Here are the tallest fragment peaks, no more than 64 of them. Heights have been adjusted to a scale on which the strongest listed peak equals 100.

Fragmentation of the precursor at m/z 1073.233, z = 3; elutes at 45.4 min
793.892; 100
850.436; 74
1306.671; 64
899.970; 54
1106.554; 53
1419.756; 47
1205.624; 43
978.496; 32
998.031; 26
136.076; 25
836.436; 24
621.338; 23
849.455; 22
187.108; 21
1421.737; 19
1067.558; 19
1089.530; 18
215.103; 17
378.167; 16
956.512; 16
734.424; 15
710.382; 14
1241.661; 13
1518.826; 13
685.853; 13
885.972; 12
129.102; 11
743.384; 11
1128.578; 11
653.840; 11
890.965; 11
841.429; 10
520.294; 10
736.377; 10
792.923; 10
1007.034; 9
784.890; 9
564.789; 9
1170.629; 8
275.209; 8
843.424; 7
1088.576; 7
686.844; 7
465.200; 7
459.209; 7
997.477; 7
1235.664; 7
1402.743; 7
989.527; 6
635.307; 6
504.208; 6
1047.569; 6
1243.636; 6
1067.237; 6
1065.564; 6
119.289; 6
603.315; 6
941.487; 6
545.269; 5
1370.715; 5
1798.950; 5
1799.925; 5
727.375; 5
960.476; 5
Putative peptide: DVYSGLDKHLIETDLVLTVQEDITNMKK (99%)
Modified residues: none | Calculated mass: 3216.6588 Da | Share of listed intensity explained: 85% | Cleavages seen: 21 of 27 | Protein match: Small ribosomal subunit protein uS13 (rps13, Q6LXN1) | Location: 86-113 | Protein's organism: Methanococcus maripaludis | Observed mass: 3216.677 Da
Identified fragments:
ion	m/z
y1-H2O	129.102
imm. Y	136.076
a2	187.108
b2	215.103
y2	275.209
b3	378.167
int. IETD	459.209
b4	465.200
b5-H2O	504.208
y4	520.294
y9-NH3++	545.269
b10++	564.789
y10++	603.315
y5	621.338
b6	635.307
y11++	653.840
b12++	685.853
y12++	710.382
b13-H2O++	727.375
y6	734.424
b13++	736.377
b14-H2O++	784.890
b14++	793.892
b15-H2O++	841.429
y7	849.455
b15++	850.436
b16-H2O++	890.965
b16++	899.970
b17++	956.512
y8	978.496
b9-H2O	997.477
b18-H2O++	998.031
b18++	1007.034
b19-H2O++	1047.569
precursor-H2O+++	1067.237
precursor-NH3+++	1067.558
y9-NH3	1089.530
y9	1106.554
b10	1128.578
y20++	1170.629
y10	1205.624
b11	1241.661
y11	1306.671
y12	1419.756
y13	1518.826

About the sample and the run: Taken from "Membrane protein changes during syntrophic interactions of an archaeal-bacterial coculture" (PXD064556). Species listed for the study: Nitratidesulfovibrio vulgaris str. Hildenborough and Methanococcus maripaludis S2. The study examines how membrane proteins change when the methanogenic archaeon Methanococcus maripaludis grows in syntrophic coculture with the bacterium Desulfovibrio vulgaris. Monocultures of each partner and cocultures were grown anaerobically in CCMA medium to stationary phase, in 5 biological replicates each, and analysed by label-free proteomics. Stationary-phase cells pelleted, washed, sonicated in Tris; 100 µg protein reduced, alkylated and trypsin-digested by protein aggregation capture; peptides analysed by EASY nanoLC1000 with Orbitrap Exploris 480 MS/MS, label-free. The sample: treatment: monoculture; material: whole cells; medium: CCMA medium, anaerobic, 37 °C; time: stationary phase. The peptides come from proteins digested with trypsin. Acquired on Orbitrap Exploris 480 with HCD.